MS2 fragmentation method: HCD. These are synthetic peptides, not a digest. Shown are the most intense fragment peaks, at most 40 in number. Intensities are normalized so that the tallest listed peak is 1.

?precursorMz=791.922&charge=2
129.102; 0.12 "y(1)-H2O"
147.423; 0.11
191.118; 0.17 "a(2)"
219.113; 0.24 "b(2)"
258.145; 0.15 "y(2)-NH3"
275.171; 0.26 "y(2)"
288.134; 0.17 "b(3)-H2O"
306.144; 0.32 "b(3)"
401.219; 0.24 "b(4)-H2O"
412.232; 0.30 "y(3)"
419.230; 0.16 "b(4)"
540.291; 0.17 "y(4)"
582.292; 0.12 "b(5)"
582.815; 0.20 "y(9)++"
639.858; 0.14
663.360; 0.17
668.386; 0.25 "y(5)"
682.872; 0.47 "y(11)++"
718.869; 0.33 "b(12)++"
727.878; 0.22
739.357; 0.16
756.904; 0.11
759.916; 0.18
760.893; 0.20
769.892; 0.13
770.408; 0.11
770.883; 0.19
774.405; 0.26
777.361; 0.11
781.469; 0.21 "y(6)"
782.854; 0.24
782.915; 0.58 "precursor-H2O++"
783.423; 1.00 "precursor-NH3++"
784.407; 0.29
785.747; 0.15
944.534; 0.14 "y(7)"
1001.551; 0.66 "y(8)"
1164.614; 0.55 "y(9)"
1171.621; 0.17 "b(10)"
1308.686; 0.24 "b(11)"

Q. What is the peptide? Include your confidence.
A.
* AFSLYGYLKQHQK	near certain, 99%